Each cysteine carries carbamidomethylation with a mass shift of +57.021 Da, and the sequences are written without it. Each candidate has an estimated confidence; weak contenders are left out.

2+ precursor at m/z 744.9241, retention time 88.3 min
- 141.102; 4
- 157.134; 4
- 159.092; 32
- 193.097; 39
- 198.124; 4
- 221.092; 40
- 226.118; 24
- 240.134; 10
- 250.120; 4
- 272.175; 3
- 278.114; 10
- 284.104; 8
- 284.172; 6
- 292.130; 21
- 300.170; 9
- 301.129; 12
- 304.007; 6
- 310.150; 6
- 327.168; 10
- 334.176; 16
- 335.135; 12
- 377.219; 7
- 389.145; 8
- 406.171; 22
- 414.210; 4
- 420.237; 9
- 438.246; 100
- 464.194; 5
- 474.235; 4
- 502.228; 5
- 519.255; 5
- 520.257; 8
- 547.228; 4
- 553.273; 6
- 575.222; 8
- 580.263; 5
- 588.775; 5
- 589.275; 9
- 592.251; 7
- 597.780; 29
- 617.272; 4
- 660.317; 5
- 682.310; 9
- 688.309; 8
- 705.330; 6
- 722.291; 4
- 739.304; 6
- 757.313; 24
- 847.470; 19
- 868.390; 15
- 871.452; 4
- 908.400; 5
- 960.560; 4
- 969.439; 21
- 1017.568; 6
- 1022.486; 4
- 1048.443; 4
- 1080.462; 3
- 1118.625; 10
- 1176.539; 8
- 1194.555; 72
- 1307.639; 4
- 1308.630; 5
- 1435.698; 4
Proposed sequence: VSALTGLPFVTAANK
Confidence: fairly confident, 90%
Modifications: none
Formula: C68H113N17O20
Precursor mass error: -0.8 ppm
Backbone bonds with an ion: 4 of 14
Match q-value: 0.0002
Taxon: Danio rerio
Observed mass: 1487.834 Da
Residues the ladder does not order: V1-L4, P8-K15
Peaks accounted for: [(847.470, "y8"), (960.560, "y9"), (1017.568, "y10"), (1118.625, "y11"), (240.134, "b3-H2O")]
Looks chimeric with: GYIWNYGAIPQTWEDPGHK (3+, m/z 744.69): b2 221.092, y2 284.172, b3 334.176, y4 438.246, b4 520.257, y5 553.273, y7 868.390, y8 969.439, y10 1194.555, y11 1307.639, y13 1435.698

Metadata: Taxon: Danio rerio. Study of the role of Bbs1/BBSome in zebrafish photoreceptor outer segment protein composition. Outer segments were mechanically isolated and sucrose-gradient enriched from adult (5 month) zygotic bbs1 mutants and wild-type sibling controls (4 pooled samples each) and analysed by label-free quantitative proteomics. Sample conditions: material: photoreceptor outer segments (retina); genotype: bbs1 knockout; time: adult, 5 months; extract: sucrose gradient enriched outer segments. Proteins were subjected to digestion with trypsin. How were the spectra acquired? On Q Exactive HF, using HCD.